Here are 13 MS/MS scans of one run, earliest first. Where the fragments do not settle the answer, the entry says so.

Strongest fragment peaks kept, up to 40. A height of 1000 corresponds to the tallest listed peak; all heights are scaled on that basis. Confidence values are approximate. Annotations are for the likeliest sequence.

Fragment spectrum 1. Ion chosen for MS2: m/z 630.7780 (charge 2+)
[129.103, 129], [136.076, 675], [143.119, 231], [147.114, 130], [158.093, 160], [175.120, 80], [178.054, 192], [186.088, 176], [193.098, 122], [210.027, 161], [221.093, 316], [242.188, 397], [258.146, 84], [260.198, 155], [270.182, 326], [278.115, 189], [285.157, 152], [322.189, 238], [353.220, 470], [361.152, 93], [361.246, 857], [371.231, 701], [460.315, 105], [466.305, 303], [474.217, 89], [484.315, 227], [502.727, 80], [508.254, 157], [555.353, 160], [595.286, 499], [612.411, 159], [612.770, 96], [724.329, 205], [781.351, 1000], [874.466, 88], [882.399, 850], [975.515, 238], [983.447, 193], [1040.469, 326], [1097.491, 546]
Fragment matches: 175.120 -> y(1), 322.189 -> y(2), 508.254 -> y(4), 595.286 -> y(5), 724.329 -> y(6), 781.351 -> y(7), 882.399 -> y(8), 983.447 -> y(9), 1040.469 -> y(10), 1097.491 -> y(11), 221.093 -> b(2), 278.115 -> b(3), 158.093 -> y(1)-NH3, 361.152 -> b(4)-H2O, 193.098 -> a(2), 136.076 -> imm Y
Peptide call: YGGTTGESGEFR (0.99)
Formula: C53H77N15O21
Calculated monoisotopic mass: 1259.5418 Da
Precursor error: -0.3 ppm

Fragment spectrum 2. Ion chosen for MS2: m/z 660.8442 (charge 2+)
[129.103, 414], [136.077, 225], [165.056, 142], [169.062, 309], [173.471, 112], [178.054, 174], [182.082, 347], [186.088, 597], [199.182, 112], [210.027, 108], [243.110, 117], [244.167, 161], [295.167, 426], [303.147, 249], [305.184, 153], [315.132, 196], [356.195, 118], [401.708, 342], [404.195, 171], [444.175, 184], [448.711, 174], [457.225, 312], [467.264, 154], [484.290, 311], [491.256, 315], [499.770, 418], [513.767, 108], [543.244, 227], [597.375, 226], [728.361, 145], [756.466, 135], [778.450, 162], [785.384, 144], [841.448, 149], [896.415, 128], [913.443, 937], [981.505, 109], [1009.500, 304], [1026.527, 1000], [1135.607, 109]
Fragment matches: 182.082 -> y(1), 295.167 -> y(2), 778.450 -> y(6), 1135.607 -> y(9), 186.088 -> b(2), 315.132 -> b(3), 444.175 -> b(4), 543.244 -> b(5), 785.384 -> b(7), 913.443 -> b(8), 457.225 -> b(8)²⁺, 1026.527 -> b(9), 513.767 -> b(9)²⁺, 169.062 -> b(2)-NH3, 896.415 -> b(8)-NH3, 448.711 -> b(8)-NH3²⁺, 1009.500 -> b(9)-NH3, 243.110 -> internal NQ, 356.195 -> internal NQL, 484.290 -> internal KNQL, 136.077 -> imm Y
Peptide call: GQEEVKNQLIY (0.99)
Formula: C58H93N15O20
Calculated monoisotopic mass: 1319.6721 Da
Precursor error: +1.3 ppm

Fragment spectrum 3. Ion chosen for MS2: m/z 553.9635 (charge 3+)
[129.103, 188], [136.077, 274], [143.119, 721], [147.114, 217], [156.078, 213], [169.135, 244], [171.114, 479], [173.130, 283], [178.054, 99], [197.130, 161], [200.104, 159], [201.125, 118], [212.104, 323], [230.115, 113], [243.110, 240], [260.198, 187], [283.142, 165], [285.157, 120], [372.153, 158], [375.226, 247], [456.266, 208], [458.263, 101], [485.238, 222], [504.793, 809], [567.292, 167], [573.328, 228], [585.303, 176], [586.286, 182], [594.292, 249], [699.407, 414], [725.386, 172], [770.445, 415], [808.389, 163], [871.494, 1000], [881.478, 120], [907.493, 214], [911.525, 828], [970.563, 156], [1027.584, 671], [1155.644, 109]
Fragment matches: nothing assigned
Peptide call: none found

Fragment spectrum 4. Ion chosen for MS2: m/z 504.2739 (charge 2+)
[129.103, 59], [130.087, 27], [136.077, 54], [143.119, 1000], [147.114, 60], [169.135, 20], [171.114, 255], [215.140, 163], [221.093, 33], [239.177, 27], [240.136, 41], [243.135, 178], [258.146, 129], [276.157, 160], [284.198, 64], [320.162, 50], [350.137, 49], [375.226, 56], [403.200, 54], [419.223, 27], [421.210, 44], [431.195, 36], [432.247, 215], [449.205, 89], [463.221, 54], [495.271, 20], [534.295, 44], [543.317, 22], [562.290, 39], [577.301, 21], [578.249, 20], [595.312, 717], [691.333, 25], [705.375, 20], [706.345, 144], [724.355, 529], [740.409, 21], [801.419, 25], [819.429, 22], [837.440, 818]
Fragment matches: 147.114 -> y(1), 276.157 -> y(2), 375.226 -> y(3), 432.247 -> y(4), 595.312 -> y(5), 724.355 -> y(6), 837.440 -> y(7), 419.223 -> y(7)²⁺, 171.114 -> b(2), 284.198 -> b(3), 129.103 -> y(1)-H2O, 130.087 -> y(1)-NH3, 258.146 -> y(2)-H2O, 577.301 -> y(5)-H2O, 706.345 -> y(6)-H2O, 819.429 -> y(7)-H2O, 143.119 -> a(2), 495.271 -> precursor-H2O²⁺, 215.140 -> internal LE-CO, 221.093 -> internal YG, 243.135 -> internal LE, 320.162 -> internal YGV, 350.137 -> internal EYG, 449.205 -> internal EYGV, 463.221 -> internal LEYG, 136.077 -> imm Y
Peptide call: GILEYGVEK (0.99)
Formula: C46H74N10O15
Calculated monoisotopic mass: 1006.5335 Da
Precursor error: -0.3 ppm

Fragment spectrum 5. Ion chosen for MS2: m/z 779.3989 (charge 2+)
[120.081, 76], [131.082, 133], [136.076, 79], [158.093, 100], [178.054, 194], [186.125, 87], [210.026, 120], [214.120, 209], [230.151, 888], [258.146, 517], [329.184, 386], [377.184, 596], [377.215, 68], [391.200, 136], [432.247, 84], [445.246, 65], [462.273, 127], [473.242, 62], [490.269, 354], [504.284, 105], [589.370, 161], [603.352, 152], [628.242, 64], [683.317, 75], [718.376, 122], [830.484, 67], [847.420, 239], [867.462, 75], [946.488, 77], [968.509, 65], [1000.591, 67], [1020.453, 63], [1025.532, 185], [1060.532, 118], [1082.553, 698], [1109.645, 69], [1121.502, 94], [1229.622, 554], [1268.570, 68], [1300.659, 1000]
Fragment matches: 377.215 -> y(3), 589.370 -> y(5), 867.462 -> y(7), 968.509 -> y(8), 1025.532 -> y(9), 1082.553 -> y(10), 1229.622 -> y(11), 1300.659 -> y(12), 258.146 -> b(2), 329.184 -> b(3), 158.093 -> y(1)-NH3, 131.082 -> a(1), 230.151 -> a(2), 120.081 -> imm F, 136.076 -> imm Y
Peptide call: [Carbamidomethyl]-TVAFGGTYDVITTR (0.55)

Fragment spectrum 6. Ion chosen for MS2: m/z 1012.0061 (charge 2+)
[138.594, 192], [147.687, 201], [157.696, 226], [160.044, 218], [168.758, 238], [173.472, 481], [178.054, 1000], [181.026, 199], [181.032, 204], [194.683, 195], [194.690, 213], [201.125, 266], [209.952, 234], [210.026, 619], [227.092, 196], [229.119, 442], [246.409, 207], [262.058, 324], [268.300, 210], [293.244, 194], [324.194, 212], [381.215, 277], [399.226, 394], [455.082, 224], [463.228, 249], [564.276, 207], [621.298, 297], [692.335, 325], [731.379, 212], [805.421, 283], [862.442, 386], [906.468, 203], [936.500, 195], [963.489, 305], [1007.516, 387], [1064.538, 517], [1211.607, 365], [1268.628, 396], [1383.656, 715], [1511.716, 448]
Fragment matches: nothing assigned
Peptide call: not identified

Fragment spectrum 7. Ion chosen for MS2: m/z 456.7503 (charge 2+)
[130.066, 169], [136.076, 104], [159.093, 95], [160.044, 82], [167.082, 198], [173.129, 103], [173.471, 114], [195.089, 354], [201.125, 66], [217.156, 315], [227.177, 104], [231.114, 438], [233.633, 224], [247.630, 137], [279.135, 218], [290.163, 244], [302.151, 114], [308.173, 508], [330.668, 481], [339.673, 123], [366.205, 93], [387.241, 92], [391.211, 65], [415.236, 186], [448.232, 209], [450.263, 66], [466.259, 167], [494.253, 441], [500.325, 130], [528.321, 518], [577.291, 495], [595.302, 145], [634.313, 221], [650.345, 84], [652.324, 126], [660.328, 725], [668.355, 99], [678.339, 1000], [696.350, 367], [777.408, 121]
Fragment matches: 217.156 -> y(2), 195.089 -> b(2), 308.173 -> b(3), 494.253 -> b(4), 247.630 -> b(4)²⁺, 595.302 -> b(5), 696.350 -> b(6), 290.163 -> b(3)-H2O, 577.291 -> b(5)-H2O, 678.339 -> b(6)-H2O, 339.673 -> b(6)-H2O²⁺, 777.408 -> b(7)-H2O, 466.259 -> a(4), 668.355 -> a(6), 173.129 -> internal TV-CO, 201.125 -> internal TV, 159.093 -> imm W
Peptide call: HGLWTTVV (0.98)
Formula: C43H65N11O11
Calculated monoisotopic mass: 911.4865 Da
Precursor error: -0.5 ppm

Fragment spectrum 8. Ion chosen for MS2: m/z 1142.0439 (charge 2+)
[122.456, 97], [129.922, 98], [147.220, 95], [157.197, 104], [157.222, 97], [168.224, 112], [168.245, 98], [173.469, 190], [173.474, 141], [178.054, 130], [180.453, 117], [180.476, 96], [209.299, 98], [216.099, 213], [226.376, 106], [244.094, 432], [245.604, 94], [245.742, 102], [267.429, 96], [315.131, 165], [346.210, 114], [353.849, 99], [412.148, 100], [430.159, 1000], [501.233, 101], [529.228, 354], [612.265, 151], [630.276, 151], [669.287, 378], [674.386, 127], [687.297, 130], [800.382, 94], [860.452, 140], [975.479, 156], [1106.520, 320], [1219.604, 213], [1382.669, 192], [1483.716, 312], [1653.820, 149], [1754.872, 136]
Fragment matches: 346.210 -> y(3), 674.386 -> y(6), 860.452 -> y(8), 975.479 -> y(9), 1106.520 -> y(10), 1219.604 -> y(11), 1382.669 -> y(12), 1483.716 -> y(13), 1653.820 -> y(15), 1754.872 -> y(16), 244.094 -> b(2), 315.131 -> b(3), 430.159 -> b(4), 529.228 -> b(5), 630.276 -> b(6), 687.297 -> b(7), 800.382 -> b(8), 412.148 -> b(4)-H2O, 612.265 -> b(6)-H2O, 669.287 -> b(7)-H2O, 216.099 -> a(2), 501.233 -> a(5)
Peptide call: [Carbamidomethyl]-DAADVTGITYIMDADKAEAQK (0.75)

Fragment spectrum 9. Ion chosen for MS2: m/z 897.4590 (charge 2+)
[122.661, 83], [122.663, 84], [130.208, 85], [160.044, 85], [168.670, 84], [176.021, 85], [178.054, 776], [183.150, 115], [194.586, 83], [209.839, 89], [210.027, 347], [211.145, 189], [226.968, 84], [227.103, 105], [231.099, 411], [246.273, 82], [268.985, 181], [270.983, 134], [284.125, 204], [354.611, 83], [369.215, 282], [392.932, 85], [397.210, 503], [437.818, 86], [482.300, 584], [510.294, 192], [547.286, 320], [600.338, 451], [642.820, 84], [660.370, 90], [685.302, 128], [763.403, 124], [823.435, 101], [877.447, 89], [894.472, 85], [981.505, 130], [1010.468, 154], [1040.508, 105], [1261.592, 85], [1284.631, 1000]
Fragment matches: 600.338 -> y(5), 763.403 -> y(6), 877.447 -> y(7), 1040.508 -> y(8), 1284.631 -> y(10), 642.820 -> y(10)²⁺, 211.145 -> b(2), 397.210 -> b(4), 510.294 -> b(5), 183.150 -> a(2), 369.215 -> a(4), 482.300 -> a(5), 284.125 -> internal PEG, 685.302 -> internal PFYNY
Peptide call: LPEGIPFYNYPLDQK (0.99)
Formula: C86H124N18O24
Calculated monoisotopic mass: 1792.9036 Da
Precursor error: -0.1 ppm

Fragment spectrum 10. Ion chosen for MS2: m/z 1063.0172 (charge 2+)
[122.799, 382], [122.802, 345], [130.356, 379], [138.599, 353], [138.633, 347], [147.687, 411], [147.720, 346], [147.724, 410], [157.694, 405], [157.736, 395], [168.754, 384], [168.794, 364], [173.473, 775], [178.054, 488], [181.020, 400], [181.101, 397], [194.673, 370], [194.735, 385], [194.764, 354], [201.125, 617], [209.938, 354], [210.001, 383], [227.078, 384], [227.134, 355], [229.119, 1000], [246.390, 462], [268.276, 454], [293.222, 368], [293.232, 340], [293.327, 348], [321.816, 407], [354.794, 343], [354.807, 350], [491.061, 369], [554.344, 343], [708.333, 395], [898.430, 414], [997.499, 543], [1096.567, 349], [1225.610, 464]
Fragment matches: 898.430 -> y(8), 997.499 -> y(9), 1096.567 -> y(10), 1225.610 -> y(11), 229.119 -> b(2), 201.125 -> a(2)
Peptide call: DIITDENVEVVNDDLHIAT (0.90)
Formula: C90H145N23O36
Calculated monoisotopic mass: 2124.0223 Da
Precursor error: -1.1 ppm

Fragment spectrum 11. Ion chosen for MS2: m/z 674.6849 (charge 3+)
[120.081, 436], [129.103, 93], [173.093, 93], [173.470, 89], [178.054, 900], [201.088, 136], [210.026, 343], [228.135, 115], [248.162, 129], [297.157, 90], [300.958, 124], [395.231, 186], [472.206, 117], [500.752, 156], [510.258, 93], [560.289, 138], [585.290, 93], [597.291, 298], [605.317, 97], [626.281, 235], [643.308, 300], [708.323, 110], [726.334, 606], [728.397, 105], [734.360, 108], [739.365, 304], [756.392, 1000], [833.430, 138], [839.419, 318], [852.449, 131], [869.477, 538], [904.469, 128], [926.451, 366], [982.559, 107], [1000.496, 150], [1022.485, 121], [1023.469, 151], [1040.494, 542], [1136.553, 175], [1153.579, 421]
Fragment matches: 248.162 -> y(2), 395.231 -> y(3), 510.258 -> y(4), 597.291 -> y(5), 726.334 -> y(6), 839.419 -> y(7), 926.451 -> y(8), 1040.494 -> y(9), 1153.579 -> y(10), 643.308 -> b(5), 756.392 -> b(6), 869.477 -> b(7), 982.559 -> b(8), 129.103 -> y(1)-H2O, 708.323 -> y(6)-H2O, 1022.485 -> y(9)-H2O, 1023.469 -> y(9)-NH3, 1136.553 -> y(10)-NH3, 626.281 -> b(5)-NH3, 739.365 -> b(6)-NH3, 852.449 -> b(7)-NH3, 728.397 -> a(6), 228.135 -> internal NL, 472.206 -> internal EDNL, 120.081 -> imm F
Peptide call: [Carbamidomethyl]-KVEDNLILNSLESDFTK (0.65)

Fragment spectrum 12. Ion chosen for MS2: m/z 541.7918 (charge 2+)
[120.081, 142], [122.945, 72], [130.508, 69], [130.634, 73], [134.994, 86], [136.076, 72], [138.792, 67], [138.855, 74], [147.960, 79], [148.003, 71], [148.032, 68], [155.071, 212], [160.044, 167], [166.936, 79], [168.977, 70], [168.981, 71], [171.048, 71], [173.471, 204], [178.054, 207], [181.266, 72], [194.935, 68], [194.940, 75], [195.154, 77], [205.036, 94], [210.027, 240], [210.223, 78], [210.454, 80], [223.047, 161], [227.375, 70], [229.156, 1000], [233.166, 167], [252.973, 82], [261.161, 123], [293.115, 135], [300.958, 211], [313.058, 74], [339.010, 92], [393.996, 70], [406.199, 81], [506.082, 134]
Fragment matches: 229.156 -> y(2), 261.161 -> b(2), 233.166 -> a(2), 406.199 -> internal LYE, 120.081 -> imm F, 136.076 -> imm Y
Peptide call: FLYELSTPL (0.30)

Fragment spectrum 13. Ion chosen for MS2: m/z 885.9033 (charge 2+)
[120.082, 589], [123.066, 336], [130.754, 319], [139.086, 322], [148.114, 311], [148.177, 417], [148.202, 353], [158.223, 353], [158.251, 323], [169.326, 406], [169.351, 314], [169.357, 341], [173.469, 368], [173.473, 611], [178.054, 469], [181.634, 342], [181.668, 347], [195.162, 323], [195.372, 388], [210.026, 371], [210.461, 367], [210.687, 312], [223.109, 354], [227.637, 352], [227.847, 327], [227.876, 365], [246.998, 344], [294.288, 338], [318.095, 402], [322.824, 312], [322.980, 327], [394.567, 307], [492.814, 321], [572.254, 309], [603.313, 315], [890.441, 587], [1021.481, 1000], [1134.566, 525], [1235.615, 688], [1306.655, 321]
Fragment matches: 603.313 -> y(5), 890.441 -> y(7), 1021.481 -> y(8), 1134.566 -> y(9), 1235.615 -> y(10), 1306.655 -> y(11), 318.095 -> b(3), 120.082 -> imm F
Peptide call: SDDFATLMTWADEIR (0.99)
Formula: C77H115N19O27S
Calculated monoisotopic mass: 1769.7931 Da
Precursor error: -0.6 ppm

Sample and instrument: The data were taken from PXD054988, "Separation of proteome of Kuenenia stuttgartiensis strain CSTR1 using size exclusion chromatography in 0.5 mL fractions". Sampled organism(s): Candidatus Kuenenia stuttgartensis. Sample conditions: run type: fraction series; strain: CSTR1; material: cell extract; extract: size exclusion fraction F4 (0.5 mL); fraction: F4. Digestion enzyme: trypsin. Which instrument and fragmentation? Orbitrap Fusion and HCD.